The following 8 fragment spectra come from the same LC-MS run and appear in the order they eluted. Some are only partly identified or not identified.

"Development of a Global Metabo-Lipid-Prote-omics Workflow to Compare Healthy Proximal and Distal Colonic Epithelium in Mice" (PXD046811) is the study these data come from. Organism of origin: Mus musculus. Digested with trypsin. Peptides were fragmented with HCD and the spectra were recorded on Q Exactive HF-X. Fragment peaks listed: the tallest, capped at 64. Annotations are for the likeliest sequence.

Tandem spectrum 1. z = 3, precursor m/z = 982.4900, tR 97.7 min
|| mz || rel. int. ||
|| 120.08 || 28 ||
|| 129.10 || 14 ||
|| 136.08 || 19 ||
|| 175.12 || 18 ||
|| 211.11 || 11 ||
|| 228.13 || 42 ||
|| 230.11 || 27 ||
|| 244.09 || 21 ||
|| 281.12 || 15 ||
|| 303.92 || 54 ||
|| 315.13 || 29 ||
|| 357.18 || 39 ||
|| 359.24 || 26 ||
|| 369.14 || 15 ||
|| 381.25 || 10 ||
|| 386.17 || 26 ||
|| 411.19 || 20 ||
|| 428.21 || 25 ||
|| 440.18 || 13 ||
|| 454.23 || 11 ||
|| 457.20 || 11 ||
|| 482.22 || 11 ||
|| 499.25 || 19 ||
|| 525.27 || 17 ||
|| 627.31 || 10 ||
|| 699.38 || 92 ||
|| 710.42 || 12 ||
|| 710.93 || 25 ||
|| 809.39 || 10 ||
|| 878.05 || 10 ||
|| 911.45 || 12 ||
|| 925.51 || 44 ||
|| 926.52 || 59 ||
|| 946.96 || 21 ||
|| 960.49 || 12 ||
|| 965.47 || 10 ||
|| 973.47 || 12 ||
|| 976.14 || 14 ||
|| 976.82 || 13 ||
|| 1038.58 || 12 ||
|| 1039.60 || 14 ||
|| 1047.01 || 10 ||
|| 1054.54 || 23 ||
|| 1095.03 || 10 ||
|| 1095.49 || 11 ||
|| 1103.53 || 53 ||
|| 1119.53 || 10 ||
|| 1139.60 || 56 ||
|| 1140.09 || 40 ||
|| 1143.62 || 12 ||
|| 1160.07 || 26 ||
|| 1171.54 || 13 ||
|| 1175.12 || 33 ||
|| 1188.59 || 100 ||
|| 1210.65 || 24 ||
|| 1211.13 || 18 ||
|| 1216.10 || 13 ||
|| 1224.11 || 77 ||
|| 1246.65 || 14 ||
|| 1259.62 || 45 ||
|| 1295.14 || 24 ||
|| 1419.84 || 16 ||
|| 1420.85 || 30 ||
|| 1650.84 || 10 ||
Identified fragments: y1 +R at 175.12, y3 +LA at 359.24, y6 +PQD at 699.38, y16(2+) at 911.45, y17(2+) +A at 946.96, y20(2+) +NQA at 1103.53, y21(2+) +L at 1160.07, y22(2+) +G at 1188.59, y23(2+) +A at 1224.11, y24(2+) +A at 1259.62, y25(2+) +A at 1295.14, b2 +LN at 228.13, b3 +E at 357.18, b4 +A at 428.21, b5 +A at 499.25, b7 +AG at 627.31, y18-18(2+) at 973.47, y20-98(2+) at 1054.54, y20-17(2+) at 1095.03, y22-98(2+) at 1139.60, y23-98(2+) at 1175.12, y24-98(2+) at 1210.65, b2-17 at 211.11, b4-17 at 411.19, b5-17 at 482.22, b10-17 at 965.47, parent-17(3+) at 976.82, internal NE at 244.09, internal NEA at 315.13, internal NEAA at 386.17, internal PQDL at 454.23, internal PQDLA at 525.27
Interpretation: LNEAAAGLNQAATELVQASRGT[Phospho]PQDLAR
Match confidence: toss-up
Also possible: LNEAAAGLNQAATELVQAS[Phospho]RGTPQDLAR (toss-up); LNEAAAGLNQAAT[Phospho]ELVQASRGTPQDLAR (long shot)
The site of the modification is ambiguous.
Measured neutral mass: 2944.448 Da

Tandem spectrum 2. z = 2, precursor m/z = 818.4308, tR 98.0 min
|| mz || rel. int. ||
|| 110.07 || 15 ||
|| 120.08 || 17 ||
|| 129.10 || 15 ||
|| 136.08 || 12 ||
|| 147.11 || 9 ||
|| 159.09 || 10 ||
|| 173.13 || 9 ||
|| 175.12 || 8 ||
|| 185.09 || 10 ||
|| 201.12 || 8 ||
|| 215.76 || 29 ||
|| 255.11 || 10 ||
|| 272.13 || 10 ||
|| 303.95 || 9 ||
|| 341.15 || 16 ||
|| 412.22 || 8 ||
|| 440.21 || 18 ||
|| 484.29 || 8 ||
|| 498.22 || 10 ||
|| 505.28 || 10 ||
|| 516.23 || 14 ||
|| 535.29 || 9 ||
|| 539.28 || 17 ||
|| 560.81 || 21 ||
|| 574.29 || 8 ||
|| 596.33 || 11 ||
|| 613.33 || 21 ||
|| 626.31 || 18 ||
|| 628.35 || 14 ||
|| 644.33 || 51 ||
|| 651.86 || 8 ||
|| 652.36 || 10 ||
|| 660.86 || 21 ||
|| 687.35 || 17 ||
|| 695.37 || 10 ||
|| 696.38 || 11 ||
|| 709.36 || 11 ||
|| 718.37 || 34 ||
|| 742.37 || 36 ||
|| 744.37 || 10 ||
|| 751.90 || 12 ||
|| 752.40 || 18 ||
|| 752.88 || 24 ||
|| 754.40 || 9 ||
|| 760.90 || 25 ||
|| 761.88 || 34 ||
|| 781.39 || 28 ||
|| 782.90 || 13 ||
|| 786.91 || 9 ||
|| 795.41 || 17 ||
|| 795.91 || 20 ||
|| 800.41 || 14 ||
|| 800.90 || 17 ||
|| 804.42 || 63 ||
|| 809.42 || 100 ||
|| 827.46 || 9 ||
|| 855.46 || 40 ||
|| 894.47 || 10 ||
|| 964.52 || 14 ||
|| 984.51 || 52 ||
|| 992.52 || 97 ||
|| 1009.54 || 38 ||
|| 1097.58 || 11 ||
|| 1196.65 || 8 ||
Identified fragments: y1 +R at 175.12, y9 at 984.51, y10 +L at 1097.58, y11 +V at 1196.65, b3 +PQN[Deamidated] at 341.15, b4 +V at 440.21, b5 +V at 539.28, b6 +L at 652.36, parent-18(2+) at 809.42, imm F at 120.08, imm W at 159.09
Interpretation: PQN[Deamidated]VVLPGPAPWGFR
Match confidence: long shot
Also possible: PQ[Deamidated]NVVLPGPAPWGFR (long shot)
The site of the modification is ambiguous.
Measured neutral mass: 1634.847 Da

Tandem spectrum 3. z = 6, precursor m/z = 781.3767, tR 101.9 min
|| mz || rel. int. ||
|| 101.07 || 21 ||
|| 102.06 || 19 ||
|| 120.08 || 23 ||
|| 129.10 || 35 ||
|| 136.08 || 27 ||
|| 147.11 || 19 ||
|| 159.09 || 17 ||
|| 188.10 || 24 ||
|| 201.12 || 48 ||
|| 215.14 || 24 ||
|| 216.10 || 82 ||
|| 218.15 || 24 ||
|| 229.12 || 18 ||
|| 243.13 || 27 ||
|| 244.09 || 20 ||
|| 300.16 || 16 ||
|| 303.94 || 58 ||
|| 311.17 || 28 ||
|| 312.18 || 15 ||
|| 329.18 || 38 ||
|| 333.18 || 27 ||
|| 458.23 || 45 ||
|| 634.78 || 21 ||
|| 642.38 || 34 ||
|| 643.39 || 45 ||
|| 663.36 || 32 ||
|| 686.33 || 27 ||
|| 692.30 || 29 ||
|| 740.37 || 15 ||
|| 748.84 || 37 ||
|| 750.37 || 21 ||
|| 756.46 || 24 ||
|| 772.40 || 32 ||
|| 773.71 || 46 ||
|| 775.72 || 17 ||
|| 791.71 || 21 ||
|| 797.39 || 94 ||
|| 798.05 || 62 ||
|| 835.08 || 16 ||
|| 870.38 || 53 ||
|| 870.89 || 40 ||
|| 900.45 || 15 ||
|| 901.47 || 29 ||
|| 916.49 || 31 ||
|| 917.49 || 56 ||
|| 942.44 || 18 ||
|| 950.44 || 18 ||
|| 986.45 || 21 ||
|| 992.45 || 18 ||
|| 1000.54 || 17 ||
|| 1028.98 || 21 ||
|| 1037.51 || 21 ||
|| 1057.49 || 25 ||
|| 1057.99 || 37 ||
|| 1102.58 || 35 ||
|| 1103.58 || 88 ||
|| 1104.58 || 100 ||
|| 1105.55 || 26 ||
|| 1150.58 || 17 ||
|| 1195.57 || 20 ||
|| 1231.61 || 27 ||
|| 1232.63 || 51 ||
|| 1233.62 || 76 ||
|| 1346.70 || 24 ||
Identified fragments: -
Interpretation: unassigned
Measured neutral mass: 4682.217 Da

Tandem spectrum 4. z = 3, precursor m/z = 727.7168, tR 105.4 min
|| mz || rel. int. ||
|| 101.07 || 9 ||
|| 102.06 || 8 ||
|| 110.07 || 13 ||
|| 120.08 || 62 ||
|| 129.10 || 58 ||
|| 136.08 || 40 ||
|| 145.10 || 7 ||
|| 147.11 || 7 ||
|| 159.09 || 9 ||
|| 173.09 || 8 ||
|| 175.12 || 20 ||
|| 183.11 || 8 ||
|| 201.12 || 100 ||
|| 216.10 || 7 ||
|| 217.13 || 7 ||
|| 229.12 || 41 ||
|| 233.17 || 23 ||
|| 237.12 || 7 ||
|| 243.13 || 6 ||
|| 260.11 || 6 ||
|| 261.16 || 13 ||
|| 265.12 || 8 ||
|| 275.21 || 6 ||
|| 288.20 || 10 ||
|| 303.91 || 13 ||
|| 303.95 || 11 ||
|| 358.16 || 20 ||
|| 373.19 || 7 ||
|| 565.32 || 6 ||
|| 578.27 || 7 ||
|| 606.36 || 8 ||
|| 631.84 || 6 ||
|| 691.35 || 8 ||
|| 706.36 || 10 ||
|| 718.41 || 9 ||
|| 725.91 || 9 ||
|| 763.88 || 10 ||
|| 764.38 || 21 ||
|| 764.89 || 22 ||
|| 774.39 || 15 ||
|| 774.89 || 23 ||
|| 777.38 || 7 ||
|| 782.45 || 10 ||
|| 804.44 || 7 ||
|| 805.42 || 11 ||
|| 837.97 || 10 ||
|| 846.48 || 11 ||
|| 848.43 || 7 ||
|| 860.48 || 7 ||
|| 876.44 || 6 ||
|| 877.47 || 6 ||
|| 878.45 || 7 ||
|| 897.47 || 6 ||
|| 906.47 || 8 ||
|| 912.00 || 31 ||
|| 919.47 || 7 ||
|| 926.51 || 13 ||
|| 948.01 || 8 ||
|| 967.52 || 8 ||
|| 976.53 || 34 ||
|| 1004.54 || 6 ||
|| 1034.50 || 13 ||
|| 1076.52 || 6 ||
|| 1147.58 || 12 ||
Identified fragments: y1 +R at 175.12, y4 +NW[Dioxidation]A at 578.27, y5 +I at 691.35, y6 +L at 804.44, y7 +D at 919.47, y8 +D at 1034.50, y9 +L at 1147.58, b6 at 706.36, b7 +V at 805.42, b8 +T at 906.47, b11(2+) +KLD at 631.84, b10-18(2+) at 565.32, imm E at 102.06, imm Y at 136.08, imm W at 159.09
Interpretation: SRAEYVVTKLDDLINW[Dioxidation]AR
Match confidence: very likely
Explained intensity: 18%
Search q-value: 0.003
Measured neutral mass: 2180.129 Da

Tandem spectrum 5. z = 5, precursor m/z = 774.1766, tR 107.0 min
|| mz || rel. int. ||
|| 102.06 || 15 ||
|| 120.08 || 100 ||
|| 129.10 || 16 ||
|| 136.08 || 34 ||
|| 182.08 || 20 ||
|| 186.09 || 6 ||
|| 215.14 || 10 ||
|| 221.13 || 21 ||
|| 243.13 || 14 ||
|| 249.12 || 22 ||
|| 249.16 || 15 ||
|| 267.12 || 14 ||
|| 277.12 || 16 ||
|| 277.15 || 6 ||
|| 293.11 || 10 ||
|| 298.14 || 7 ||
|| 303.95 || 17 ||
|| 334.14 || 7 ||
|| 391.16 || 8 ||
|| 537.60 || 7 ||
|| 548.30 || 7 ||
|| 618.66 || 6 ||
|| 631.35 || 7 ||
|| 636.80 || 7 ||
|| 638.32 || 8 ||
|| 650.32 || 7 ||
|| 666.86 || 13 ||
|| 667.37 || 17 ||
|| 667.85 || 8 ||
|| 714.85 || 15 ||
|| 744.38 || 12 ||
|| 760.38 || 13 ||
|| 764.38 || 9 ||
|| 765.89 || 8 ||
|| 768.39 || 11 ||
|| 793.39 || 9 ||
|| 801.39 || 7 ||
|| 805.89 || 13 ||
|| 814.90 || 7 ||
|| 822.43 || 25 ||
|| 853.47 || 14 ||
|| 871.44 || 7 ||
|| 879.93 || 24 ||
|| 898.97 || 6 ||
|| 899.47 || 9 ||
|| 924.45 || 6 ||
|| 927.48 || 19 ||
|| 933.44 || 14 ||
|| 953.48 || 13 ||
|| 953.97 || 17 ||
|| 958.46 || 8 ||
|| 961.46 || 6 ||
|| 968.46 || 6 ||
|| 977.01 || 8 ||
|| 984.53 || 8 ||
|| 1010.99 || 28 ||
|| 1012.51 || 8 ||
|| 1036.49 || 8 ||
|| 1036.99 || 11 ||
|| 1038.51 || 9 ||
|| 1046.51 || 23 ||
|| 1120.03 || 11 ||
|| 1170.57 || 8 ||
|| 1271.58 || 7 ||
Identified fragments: y5 at 548.30, y7 +PN[Deamidated] at 760.38, y9 +SN at 961.46, y13(2+) at 744.38, y15(2+) +GV at 822.43, y16(2+) +D at 879.93, y17(2+) +F at 953.48, y18(2+) +D at 1010.99, y19(2+) +A at 1046.51, y20(2+) +F at 1120.03, y21(2+) +T at 1170.57, b2 +FE at 277.12, b3 +N at 391.16, b13(2+) at 650.32, b14(2+) +E at 714.85, b15(2+) +V at 764.38, b16(2+) +T at 814.90, b29(3+) at 1036.49, y1-18 at 129.10, y16-17(2+) at 871.44, b16-18(2+) at 805.89, a2 at 249.12, internal NA at 186.09, internal PEA at 298.14, internal FAD at 334.14, imm E at 102.06, imm F at 120.08, imm Y at 136.08
Interpretation: FENAAAGNKPEAVEVTFADFDGVLYHISNPN[Deamidated]GDKTK
Match confidence: very likely
Explained intensity: 55%
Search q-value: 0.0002
Measured neutral mass: 3865.847 Da

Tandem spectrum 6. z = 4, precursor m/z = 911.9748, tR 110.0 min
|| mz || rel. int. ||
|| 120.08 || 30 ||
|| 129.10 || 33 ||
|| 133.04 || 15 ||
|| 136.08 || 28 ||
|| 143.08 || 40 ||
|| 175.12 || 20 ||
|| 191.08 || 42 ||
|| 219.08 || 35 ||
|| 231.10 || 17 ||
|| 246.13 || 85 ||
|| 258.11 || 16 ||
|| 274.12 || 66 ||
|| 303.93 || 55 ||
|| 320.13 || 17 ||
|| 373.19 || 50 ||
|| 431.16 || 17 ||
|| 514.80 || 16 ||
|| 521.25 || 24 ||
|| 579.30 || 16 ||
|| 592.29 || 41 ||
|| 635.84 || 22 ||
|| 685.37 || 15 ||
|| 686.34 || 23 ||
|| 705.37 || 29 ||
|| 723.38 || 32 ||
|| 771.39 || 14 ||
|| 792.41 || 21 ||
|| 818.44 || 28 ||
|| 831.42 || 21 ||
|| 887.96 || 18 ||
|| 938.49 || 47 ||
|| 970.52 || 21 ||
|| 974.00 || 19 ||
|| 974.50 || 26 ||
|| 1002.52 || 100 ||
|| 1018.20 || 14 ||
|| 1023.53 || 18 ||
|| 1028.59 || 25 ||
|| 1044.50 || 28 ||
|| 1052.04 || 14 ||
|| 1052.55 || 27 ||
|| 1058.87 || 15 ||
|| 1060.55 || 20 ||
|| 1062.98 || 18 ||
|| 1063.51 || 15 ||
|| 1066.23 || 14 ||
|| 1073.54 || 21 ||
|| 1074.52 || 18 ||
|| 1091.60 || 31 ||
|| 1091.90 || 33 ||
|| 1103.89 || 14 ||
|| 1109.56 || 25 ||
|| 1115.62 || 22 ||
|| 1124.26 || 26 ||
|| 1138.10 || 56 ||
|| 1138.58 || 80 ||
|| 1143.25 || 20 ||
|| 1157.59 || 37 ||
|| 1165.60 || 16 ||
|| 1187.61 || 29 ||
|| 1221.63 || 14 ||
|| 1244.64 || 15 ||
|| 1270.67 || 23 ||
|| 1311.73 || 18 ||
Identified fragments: y9 at 1073.54, y12(2+) +PFK at 723.38, y14(2+) +TD at 831.42, y15(2+) +I at 887.96, y16(2+) +T at 938.49, y17(2+) +A at 974.00, y18(2+) +G at 1002.52, y19(2+) +V at 1052.04, y20(2+) +D at 1109.56, y22(2+) +VG at 1187.61, y31(3+) at 1124.26, b2 +C[Carbamidomethyl]I at 274.12, b3 +V at 373.19, b9 at 1044.50, b10 +I at 1157.59, b10(2+) at 579.30, b11 +L at 1270.67, b11(2+) at 635.84, b12(2+) +V at 685.37, b14(2+) +GD at 771.39, y1-18 at 129.10, y18-64(2+) at 970.52, b13-17(2+) at 705.37, a1 at 133.04, a2 at 246.13, imm F at 120.08, y17(2+) isotope at 974.50, y19(2+) isotope at 1052.55
Interpretation: C[Carbamidomethyl]IVVEEGKEILVGDVGATITDPFKHFVGM[Oxidation]LPEK via the M+1 peak
Match confidence: likely
Also possible: C[Carbamidomethyl]IVVEEGKEILVGDVGATITDPFKHFVGMLP[Oxidation]EK via the M+1 peak (long shot)
The site of the modification is ambiguous.
Measured neutral mass: 3643.870 Da (M+1 peak)

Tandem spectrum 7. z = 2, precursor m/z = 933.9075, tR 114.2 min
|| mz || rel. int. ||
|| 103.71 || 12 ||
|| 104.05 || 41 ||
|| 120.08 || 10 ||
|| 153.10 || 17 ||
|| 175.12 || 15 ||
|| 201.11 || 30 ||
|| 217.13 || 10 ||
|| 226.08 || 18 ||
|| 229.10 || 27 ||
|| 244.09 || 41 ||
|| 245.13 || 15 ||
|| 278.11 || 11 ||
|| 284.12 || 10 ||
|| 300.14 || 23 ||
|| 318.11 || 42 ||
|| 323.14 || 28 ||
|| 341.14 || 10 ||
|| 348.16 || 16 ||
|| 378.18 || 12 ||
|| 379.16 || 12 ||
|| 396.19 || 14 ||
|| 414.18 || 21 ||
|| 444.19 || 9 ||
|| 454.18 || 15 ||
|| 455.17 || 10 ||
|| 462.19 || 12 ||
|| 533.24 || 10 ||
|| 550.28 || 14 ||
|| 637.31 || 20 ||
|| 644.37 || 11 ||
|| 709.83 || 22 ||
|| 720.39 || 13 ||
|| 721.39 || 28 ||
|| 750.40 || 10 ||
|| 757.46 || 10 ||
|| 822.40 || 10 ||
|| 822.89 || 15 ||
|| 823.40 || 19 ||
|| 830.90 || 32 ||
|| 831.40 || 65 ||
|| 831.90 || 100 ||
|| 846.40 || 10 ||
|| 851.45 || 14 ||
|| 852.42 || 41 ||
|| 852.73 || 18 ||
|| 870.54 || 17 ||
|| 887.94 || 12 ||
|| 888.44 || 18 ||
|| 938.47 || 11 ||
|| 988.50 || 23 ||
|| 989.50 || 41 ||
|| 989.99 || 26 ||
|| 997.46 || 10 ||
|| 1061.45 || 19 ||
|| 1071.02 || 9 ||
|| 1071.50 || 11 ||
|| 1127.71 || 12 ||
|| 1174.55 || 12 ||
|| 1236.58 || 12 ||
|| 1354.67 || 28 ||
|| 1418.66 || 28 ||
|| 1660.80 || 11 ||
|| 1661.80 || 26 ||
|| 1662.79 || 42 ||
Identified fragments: y1 +R at 175.12, y7 at 1061.45, y8 +L at 1174.55, y10 +PF at 1418.66, y10(2+) at 709.83, b3 +ADM at 318.11, y7-64 at 997.46, y10-64 at 1354.67, imm M at 104.05, imm F at 120.08
Interpretation: ADMMPFLYW[Dioxidation]NM[Oxidation]MLR
Match confidence: long shot
Also possible: ADMMPFLYW[Dioxidation]NMM[Oxidation]LR (long shot)
The site of the modification is ambiguous.
Measured neutral mass: 1865.800 Da

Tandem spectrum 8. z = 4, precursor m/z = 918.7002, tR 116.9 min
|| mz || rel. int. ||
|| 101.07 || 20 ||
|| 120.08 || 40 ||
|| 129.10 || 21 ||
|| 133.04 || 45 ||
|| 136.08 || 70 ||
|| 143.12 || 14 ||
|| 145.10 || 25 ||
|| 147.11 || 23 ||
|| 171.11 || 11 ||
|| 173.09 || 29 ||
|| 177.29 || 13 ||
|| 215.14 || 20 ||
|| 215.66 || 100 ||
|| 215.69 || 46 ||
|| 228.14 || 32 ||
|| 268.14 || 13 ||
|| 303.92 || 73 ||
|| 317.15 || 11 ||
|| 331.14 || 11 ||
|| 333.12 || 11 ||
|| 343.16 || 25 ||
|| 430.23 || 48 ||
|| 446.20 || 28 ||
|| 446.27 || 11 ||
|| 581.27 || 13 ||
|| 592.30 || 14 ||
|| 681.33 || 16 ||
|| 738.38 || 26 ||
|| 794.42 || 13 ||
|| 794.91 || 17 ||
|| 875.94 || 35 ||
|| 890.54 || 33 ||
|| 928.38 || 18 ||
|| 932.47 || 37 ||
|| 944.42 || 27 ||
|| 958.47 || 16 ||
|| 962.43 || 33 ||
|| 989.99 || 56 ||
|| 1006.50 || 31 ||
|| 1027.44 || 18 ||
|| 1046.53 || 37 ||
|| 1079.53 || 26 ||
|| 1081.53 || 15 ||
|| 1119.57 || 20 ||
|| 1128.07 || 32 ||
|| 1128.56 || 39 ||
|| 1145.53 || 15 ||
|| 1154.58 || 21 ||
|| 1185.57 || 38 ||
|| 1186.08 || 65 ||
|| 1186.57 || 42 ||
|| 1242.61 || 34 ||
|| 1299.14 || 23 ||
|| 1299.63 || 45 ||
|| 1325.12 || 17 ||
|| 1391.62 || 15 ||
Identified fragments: y1 +K at 147.11, y4 +PGE at 430.23, y9 at 1006.50, y11(2+) +HW[Dioxidation] at 681.33, y14(2+) +YLI at 875.94, y15(2+) +L at 932.47, y16(2+) +D at 989.99, y17(2+) +L at 1046.53, y18(2+) +Y at 1128.07, y19(2+) +D at 1185.57, y21(2+) +NL at 1299.14, b2 +TA at 173.09, b3 +C[Carbamidomethyl] at 333.12, b9 at 962.43, b27(3+) at 1081.53, y1-18 at 129.10, y18-17(2+) at 1119.57, b9-18 at 944.42, b22-17(2+) at 1325.12, a2 at 145.10, internal TL at 215.14, internal LN at 228.14, internal TNT at 317.15, internal NLD at 343.16, imm F at 120.08, imm C(cam) at 133.04, imm Y at 136.08, y21(2+) isotope at 1299.63
Interpretation: TAC[Carbamidomethyl]TNTLEALNLDYLDLYLIHW[Dioxidation]PM[Oxidation]GFKPGEK
Match confidence: long shot
Also possible: TAC[Carbamidomethyl]TNTLEALNLDYLDLYLIHW[Dioxidation]P[Oxidation]MGFKPGEK (long shot)
The site of the modification is ambiguous.
Measured neutral mass: 3670.772 Da